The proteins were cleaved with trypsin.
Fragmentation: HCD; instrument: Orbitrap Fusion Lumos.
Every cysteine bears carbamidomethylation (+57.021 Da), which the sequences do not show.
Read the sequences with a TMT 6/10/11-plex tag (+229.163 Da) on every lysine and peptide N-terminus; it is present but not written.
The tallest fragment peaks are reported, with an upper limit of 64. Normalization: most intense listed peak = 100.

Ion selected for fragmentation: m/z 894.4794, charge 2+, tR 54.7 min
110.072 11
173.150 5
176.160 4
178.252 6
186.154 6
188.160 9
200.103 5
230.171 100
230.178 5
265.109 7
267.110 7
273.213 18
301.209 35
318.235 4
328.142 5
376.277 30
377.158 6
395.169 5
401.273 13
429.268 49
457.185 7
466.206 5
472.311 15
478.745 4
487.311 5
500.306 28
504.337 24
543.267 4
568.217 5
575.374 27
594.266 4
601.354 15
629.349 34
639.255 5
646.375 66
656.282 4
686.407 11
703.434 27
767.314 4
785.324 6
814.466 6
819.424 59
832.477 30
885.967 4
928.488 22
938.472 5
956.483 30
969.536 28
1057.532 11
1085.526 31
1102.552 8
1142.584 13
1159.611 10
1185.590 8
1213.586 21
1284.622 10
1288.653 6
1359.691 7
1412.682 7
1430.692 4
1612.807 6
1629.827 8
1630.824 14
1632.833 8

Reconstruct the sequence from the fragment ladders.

Precursor m/z 894.4794, charge 2+, neutral mass 1786.944 Da.

y ladder (C-terminus first), start = water + proton (19.018):
y1 376.277: +357.259 = K(+229.16)
y2 504.337: +128.060 = Q
y3 575.374: +71.037 = A
y4 703.434: +128.060 = Q
y5 832.477: +129.043 = E
y6 969.536: +137.059 = H
y7 1159.611: +190.075 = W(+3.99)
y8 1288.653: +129.042 = E
y9 1359.691: +71.038 = A
How far from the last y ion to MH+? 428.26 = perhaps A + Q, after taking off the terminal +229.16 (order unknown)

b ladder, read from the N-terminal end, beginning with a proton (1.007):
b1 301.209: +300.202 = A with the terminal +229.16
b2 429.268: +128.059 = Q
b3 500.306: +71.038 = A
b4 629.349: +129.043 = E
b5 819.424: +190.075 = W(+3.99)
b6 956.483: +137.059 = H
b7 1085.526: +129.043 = E
b8 1213.586: +128.060 = Q
b9 1284.622: +71.036 = A
b10 1412.682: +128.060 = Q
Subtracting water and the last b ion from MH+: 357.26 = K(+229.16)

So the match is AQAEW[Trp->Kynurenin]HEQAQK, and its mass works out to 1786.937 Da.

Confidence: 0.90
Identified fragments:
110.07,imm(H)
200.10,internal-QA
230.17,tag ion
267.11,internal-HE
273.21,a1+
301.21,b1+
328.14,internal-W[Trp->Kynurenin]H
376.28,y1+
377.16,internal-HEQ-H2O
395.17,internal-HEQ
401.27,a2+
429.27,b2+
457.19,internal-EW[Trp->Kynurenin]H
466.21,internal-HEQA
472.31,a3+
478.75,b6++
487.31,y2-NH3+
500.31,b3+
504.34,y2+
543.27,b7++
575.37,y3+
601.35,a4+
629.35,b4+
686.41,y4-NH3+
703.43,y4+
814.47,y5-H2O+
819.42,b5+
832.48,y5+
885.97,precursor-NH3++
928.49,a6+
938.47,b6-H2O+
956.48,b6+
969.54,y6+
1057.53,a7+
1085.53,b7+
1142.58,y7-NH3+
1159.61,y7+
1185.59,a8+
1213.59,b8+
1284.62,b9+
1288.65,y8+
1359.69,y9+
1412.68,b10+